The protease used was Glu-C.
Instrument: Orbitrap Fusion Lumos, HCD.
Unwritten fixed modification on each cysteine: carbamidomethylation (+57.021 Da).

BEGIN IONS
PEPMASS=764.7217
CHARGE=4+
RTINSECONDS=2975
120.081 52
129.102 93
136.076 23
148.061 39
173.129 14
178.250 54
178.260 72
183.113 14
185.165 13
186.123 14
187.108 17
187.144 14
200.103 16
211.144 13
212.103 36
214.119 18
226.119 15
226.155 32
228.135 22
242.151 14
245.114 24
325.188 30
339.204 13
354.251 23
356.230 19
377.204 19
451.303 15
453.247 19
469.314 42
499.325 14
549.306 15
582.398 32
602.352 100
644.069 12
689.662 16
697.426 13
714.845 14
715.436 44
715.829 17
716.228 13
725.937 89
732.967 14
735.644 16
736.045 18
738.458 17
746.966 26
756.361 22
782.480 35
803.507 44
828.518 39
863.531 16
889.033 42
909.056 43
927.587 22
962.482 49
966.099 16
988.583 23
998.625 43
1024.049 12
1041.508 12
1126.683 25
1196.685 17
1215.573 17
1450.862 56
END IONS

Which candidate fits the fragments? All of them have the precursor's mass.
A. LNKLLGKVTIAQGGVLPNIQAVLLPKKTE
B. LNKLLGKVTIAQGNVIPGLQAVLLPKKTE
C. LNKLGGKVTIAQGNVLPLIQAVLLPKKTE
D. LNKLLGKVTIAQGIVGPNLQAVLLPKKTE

Answer: A (LNKLLGKVTIAQGGVLPNIQAVLLPKKTE). The matched b and y ions number 22 for A, 20 for B, 14 for C and 19 for D.

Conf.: 99%
Annotated peaks: 148.061 is y1, 186.123 is internal GK, 200.103 is internal AQ, 211.144 is internal LP, 212.103 is internal PN, 214.119 is internal GGV, 226.155 is b4-H2O^2+, 228.135 is b2, 242.151 is internal IQ, 325.188 is internal LPN, 339.204 is b3-NH3, 354.251 is internal PKK, 356.230 is b3, 377.204 is y3, 451.303 is b4-H2O, 453.247 is internal PNIQ, 469.314 is b4, 582.398 is b5, 602.352 is y5, 644.069 is b19^3+, 697.426 is b14^2+, 715.436 is y6, 725.937 is y13^2+, 738.458 is b15-NH3^2+, 746.966 is b15^2+, 782.480 is y14^2+, 803.507 is b16^2+, 828.518 is y7, 889.033 is y17^2+, 909.056 is b18^2+, 927.587 is y8, 988.583 is y19^2+, 998.625 is y9, 1126.683 is y10, 1450.862 is y13